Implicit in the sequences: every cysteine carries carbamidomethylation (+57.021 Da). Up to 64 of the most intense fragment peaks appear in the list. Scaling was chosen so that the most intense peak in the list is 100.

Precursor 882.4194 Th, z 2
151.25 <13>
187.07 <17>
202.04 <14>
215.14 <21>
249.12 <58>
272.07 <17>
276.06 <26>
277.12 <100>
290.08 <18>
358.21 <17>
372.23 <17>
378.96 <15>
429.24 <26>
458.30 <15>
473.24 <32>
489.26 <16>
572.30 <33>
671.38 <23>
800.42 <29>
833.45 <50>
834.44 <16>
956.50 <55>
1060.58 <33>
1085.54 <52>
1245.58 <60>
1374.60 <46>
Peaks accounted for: 358.21 (y3+ +NPK) | 473.24 (y4+ +D) | 572.30 (y5+ +V) | 671.38 (y6+ +V) | 800.42 (y7+ +E) | 956.50 (y9+ +GV) | 1085.54 (y10+ +E) | 1245.58 (y11+ +C) | 1374.60 (y12+ +E) | 277.12 (b2+ +FE) | 249.12 (a2+) | 187.07 (int. EG) | 272.07 (int. EC-H2O) | 290.08 (int. EC)
Possible peptides:
#1 FEIECEGVEVVDNPK 90%
Mods: only the fixed ones | Elemental formula: C76H118N18O28S | Precursor mass error: +9.0 ppm | Share of listed intensity explained: 68% | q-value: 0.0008 | Source protein: FAD/NAD(P)-binding domain-containing protein (aq_407, O66724) | Protein positions: 123-137 | Taxon: Aquifex aeolicus | Observed mass: 1762.824 Da | Residues whose order the peaks leave open: F1-E2, G7-V8, N13-K15

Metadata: Sample: Aquifex aeolicus. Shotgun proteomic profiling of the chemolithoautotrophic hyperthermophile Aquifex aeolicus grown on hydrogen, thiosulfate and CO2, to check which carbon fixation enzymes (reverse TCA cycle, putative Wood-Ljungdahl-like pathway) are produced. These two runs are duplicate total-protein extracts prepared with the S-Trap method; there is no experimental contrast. Sample details: strain: VF5; material: cells; medium: SME mineral medium with thiosulfate under H2/CO2; time: late exponential phase; extract: total protein extract (5% SDS), S-Trap digestion. The protease used was trypsin. MS/MS on Q Exactive, fragmentation by HCD.